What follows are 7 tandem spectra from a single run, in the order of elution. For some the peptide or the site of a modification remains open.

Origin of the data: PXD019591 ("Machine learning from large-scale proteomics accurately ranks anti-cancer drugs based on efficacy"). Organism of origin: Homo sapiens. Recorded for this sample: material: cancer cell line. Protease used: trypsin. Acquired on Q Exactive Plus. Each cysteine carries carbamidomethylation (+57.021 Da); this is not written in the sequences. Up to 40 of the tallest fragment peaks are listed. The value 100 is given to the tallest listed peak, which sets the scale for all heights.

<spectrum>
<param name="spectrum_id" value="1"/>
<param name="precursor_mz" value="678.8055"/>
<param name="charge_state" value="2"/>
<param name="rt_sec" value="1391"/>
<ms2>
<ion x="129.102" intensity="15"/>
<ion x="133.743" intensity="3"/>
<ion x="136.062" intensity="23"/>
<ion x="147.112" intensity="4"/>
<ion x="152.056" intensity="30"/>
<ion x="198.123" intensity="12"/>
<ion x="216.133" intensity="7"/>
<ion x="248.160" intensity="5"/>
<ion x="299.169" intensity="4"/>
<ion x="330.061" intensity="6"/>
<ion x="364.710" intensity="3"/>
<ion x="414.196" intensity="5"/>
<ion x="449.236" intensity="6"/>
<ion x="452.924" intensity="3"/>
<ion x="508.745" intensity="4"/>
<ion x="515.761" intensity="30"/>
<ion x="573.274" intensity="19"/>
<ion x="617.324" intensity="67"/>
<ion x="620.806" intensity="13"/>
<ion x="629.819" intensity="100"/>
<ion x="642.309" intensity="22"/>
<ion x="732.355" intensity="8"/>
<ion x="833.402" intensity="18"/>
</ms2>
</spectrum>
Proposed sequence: LDS[Phospho]KTDPASNTK
Match confidence: 98%
Modifications: phosphorylation on S3 | Calculated monoisotopic mass: 1355.5970 Da | Intensity explained: 72% | Bonds covered: 6 of 11 | From protein: Nuclear receptor coactivator 2 (NCOA2, Q15596)
Assignments: 129.102 y1-H2O, 147.112 y1, 248.160 y2, 449.236 y4, 515.761 y10-H3PO4++, 573.274 y11-H3PO4++, 617.324 y6, 629.819 parent-H3PO4++, 642.309 b6-H3PO4, 732.355 y7, 833.402 y8

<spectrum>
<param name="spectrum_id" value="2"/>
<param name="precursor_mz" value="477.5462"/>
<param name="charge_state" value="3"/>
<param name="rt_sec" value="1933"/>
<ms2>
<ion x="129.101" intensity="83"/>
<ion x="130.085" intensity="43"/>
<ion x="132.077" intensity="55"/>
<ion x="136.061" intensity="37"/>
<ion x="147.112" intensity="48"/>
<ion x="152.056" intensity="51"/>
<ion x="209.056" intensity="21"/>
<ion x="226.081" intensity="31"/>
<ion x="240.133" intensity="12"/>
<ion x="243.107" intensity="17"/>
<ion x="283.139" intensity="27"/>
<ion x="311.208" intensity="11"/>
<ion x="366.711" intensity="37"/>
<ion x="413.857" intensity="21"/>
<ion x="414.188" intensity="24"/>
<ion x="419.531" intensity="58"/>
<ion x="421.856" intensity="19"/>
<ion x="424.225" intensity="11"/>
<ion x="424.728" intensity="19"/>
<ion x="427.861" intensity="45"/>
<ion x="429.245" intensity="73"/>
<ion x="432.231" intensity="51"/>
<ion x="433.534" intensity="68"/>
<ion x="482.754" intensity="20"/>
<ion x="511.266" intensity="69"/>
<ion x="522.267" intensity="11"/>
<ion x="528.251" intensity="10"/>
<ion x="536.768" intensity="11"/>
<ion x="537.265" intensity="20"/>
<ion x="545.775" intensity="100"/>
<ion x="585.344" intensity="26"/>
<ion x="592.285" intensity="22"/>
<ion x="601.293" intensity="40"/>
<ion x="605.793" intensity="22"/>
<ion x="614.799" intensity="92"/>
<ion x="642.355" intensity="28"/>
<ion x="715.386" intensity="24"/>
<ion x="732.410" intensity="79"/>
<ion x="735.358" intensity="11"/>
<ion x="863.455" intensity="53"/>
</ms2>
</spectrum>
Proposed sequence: NQS[Phospho]GTMFRPGQK
Match confidence: 99%
Modifications: phosphorylation on S3 | Calculated monoisotopic mass: 1429.6173 Da | Intensity explained: 52% | Bonds covered: 8 of 11 | From protein: Peroxisomal ATPase PEX1 (PEX1, O43933)
Assignments: 129.101 y1-H2O, 130.085 y1-NH3, 147.112 y1, 226.081 b2-NH3, 243.107 b2, 283.139 PGQ internal, 366.711 y6++, 429.245 y4, 432.231 y7++, 482.754 y8++, 511.266 y9++, 545.775 y10-H3PO4++, 585.344 y5, 715.386 y6-NH3, 732.410 y6, 863.455 y7

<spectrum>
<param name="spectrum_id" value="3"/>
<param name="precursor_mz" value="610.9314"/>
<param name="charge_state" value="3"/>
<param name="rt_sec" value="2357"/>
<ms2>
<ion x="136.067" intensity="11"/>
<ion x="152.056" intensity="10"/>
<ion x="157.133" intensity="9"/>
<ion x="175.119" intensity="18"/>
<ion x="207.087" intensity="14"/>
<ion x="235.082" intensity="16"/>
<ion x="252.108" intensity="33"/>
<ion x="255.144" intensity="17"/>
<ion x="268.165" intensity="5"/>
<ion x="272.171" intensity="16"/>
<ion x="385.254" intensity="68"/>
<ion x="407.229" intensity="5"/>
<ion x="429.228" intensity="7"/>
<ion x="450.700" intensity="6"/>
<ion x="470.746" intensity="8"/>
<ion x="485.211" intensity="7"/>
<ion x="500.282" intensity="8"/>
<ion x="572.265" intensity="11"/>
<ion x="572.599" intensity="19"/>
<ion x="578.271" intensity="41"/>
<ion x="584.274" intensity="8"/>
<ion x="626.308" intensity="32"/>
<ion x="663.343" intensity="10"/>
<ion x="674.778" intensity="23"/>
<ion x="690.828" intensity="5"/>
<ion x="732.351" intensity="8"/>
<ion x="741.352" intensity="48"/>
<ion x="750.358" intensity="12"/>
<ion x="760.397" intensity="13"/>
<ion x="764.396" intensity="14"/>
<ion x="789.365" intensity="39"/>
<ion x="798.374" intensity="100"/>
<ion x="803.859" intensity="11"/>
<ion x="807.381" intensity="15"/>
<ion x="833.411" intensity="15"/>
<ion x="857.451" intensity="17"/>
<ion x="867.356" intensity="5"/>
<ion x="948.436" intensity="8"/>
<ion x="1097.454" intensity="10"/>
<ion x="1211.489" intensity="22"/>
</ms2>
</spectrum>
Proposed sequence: HNTEFRDS[Phospho]TYDLPR
Match confidence: 98%
Modifications: phosphorylation on S8 | Calculated monoisotopic mass: 1829.7734 Da | Intensity explained: 65% | Bonds covered: 8 of 13 | From protein: GRB2-associated-binding protein 2 (GAB2, Q9UQC2)
Assignments: 175.119 y1, 235.082 b2-NH3, 252.108 b2, 255.144 y2-NH3, 272.171 y2, 385.254 y3, 450.700 b7++, 485.211 b8-H3PO4++, 500.282 y4, 578.271 parent-H3PO4+++, 626.308 y10-H3PO4++, 663.343 y5, 674.778 b11-H3PO4++, 690.828 y11-H3PO4++, 741.352 y12-H3PO4++, 764.396 y6, 798.374 y13-H3PO4++, 833.411 y7-H3PO4, 948.436 y8-H3PO4

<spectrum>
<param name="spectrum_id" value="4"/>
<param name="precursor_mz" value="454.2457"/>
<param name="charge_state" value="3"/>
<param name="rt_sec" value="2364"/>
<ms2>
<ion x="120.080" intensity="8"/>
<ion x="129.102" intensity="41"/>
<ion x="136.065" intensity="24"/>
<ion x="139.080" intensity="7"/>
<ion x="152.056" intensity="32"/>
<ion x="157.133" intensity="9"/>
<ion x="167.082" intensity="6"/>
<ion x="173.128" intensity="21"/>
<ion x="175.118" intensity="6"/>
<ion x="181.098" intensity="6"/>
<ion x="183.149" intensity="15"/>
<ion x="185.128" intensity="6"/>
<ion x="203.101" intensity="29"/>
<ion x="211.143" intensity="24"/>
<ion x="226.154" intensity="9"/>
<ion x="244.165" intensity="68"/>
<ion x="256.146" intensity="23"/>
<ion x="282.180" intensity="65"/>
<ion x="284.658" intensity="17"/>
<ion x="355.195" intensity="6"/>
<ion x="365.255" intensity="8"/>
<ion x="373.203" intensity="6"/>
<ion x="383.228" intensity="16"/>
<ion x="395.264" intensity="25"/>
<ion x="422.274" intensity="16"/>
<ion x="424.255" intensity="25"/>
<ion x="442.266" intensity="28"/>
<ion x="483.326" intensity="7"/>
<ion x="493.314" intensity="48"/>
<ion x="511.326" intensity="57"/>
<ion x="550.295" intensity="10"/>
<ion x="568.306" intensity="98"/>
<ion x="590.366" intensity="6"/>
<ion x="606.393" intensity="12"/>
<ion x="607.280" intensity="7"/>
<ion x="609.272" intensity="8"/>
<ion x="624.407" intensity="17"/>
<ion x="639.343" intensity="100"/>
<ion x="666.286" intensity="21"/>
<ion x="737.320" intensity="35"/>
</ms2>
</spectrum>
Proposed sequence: KTPLALAGS[Phospho]PTPK
Match confidence: 95%
Modifications: phosphorylation on S9 | Calculated monoisotopic mass: 1359.7163 Da | Intensity explained: 81% | Bonds covered: 6 of 12 | From protein: Protein Wiz (WIZ, O95785)
Assignments: 129.102 y1-H2O, 157.133 LA-CO internal, 183.149 PL-CO internal, 185.128 LA internal, 211.143 PL internal, 226.154 y2-H2O, 244.165 y2, 256.146 y5-H3PO4++, 282.180 PLA internal, 284.658 y6-H3PO4++, 383.228 TPLA internal, 395.264 PLAL internal, 422.274 b4-H2O, 424.255 y4-H2O, 442.266 y4, 483.326 a5, 493.314 b5-H2O, 511.326 b5, 568.306 y6-H3PO4, 606.393 b6-H2O, 609.272 y5, 624.407 b6, 639.343 y7-H3PO4, 666.286 y6, 737.320 y7

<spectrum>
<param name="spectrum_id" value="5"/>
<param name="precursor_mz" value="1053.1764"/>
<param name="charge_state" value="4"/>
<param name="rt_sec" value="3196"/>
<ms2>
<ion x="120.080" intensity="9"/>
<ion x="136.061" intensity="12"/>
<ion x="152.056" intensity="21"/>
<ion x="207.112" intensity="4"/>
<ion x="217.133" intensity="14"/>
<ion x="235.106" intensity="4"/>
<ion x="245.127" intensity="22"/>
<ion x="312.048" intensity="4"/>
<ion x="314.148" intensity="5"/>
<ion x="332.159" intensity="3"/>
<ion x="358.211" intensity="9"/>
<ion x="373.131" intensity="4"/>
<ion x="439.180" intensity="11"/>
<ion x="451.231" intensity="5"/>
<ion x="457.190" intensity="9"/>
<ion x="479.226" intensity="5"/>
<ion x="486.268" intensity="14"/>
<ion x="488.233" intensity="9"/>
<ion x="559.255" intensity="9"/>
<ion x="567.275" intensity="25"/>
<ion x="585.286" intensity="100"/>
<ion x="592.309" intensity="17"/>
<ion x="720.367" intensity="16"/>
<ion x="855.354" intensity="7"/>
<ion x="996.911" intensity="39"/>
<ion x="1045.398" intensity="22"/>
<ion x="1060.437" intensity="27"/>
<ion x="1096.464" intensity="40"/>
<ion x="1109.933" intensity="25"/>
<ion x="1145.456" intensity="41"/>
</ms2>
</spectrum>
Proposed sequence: FSPFLQTAEDNTQDEVAGAPADHHGPS[Phospho]DEEQGS[Phospho]PPEDK
Match confidence: 55%
Assignments: 120.080 Imm-F, 207.112 a2, 217.133 PF-CO internal, 235.106 b2, 245.127 PF internal, 314.148 b3-H2O, 332.159 b3, 358.211 PFL internal, 373.131 QDE internal, 439.180 PPED internal, 451.231 a4, 479.226 b4, 486.268 PFLQ internal, 488.233 y4, 567.275 y5-H2O, 585.286 y5, 592.309 b5, 720.367 b6, 1109.933 y21-H3PO4++, 1145.456 y22-H3PO4++

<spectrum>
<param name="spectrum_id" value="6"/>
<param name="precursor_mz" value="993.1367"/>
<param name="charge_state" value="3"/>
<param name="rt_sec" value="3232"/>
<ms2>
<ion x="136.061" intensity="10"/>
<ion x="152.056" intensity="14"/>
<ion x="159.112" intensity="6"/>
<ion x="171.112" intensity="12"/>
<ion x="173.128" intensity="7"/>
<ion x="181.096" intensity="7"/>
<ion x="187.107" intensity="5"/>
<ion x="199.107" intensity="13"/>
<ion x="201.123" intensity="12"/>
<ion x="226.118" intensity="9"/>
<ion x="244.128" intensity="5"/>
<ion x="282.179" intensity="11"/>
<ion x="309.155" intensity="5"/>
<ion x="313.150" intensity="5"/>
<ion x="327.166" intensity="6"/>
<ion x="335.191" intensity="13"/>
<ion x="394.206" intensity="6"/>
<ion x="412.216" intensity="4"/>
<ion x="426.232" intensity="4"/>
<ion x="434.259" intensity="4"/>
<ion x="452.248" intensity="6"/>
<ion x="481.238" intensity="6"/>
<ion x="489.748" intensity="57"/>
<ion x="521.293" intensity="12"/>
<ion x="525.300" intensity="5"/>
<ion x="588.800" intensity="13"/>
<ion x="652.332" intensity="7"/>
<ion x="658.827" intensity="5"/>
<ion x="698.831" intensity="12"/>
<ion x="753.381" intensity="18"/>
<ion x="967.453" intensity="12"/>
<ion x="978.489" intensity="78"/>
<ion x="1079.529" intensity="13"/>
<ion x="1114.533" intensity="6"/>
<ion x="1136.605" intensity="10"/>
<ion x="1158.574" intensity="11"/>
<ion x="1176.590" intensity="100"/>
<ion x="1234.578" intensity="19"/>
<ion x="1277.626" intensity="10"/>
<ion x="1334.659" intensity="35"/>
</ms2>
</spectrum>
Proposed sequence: LSVGS[Phospho]VTSRPST[Phospho]PTLGTPTPQTMSVSTK
Match confidence: 25%
Next best: LSVGSVTS[Phospho]RPST[Phospho]PTLGTPTPQTMSVSTK (20%); LSVGSVT[Phospho]SRPST[Phospho]PTLGTPTPQTMSVSTK (10%); LSVGS[Phospho]VTSRPS[Phospho]TPTLGTPTPQTMSVSTK (10%)
Localization is not certain.
Assignments (top candidate): 159.112 SV-CO internal, 171.112 LG internal, 173.128 a2, 181.096 PT-H2O internal, 187.107 SV internal, 199.107 PT internal, 201.123 b2, 226.118 PQ internal, 244.128 SVG internal, 282.179 b3-H2O, 309.155 TPQ-H2O internal, 327.166 TPQ internal, 335.191 y3, 426.232 b5-H3PO4, 434.259 y4, 481.238 y9-NH3++, 489.748 y9++, 521.293 y5, 525.300 b6-H3PO4, 588.800 y11++, 652.332 y6, 658.827 y13-H2O++, 753.381 y7, 967.453 b9, 978.489 y9, 1079.529 y10, 1158.574 y11-H2O, 1176.590 y11, 1234.578 b12-H3PO4, 1277.626 y12, 1334.659 y13

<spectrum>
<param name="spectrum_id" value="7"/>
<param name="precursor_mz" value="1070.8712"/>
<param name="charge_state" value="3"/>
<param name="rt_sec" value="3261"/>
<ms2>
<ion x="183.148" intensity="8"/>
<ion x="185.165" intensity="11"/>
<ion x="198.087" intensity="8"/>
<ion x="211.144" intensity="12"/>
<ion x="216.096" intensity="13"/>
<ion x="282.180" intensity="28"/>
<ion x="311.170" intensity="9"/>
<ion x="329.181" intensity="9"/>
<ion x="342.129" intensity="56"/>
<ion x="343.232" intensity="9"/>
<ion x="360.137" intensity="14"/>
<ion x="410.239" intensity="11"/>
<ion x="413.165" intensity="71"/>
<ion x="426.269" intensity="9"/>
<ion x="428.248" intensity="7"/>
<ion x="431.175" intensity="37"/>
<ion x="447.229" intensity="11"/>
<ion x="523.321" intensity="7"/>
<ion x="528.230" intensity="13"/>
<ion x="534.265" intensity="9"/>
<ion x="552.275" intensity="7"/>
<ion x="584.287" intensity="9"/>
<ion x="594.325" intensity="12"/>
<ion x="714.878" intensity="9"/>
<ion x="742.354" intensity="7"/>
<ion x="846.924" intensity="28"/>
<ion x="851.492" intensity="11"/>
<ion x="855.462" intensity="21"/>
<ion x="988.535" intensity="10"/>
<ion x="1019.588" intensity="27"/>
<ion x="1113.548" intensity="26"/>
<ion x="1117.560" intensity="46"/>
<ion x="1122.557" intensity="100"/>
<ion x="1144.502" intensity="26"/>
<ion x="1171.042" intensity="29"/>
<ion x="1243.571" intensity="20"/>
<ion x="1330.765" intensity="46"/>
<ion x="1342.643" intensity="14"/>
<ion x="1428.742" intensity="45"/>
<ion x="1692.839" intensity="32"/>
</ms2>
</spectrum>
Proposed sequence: LVNTLNTIPSLGQS[Phospho]PGPVVVSNNSSAHGSQR
Match confidence: 75%
Next best: LVNTLNTIPS[Phospho]LGQSPGPVVVSNNSSAHGSQR (15%)
Localization is not certain.
From protein: Pogo transposable element with ZNF domain (POGZ, Q7Z3K3)
Assignments (top candidate): 185.165 a2, 311.170 NTL-H2O internal, 329.181 NTL internal, 410.239 b4-H2O, 428.248 b4, 447.229 y4, 523.321 b5-H2O, 584.287 y5, 742.354 y7, 846.924 y17++, 851.492 b8-H2O, 1122.557 y23-H3PO4++, 1144.502 y11, 1243.571 y12, 1342.643 y13, 1692.839 y17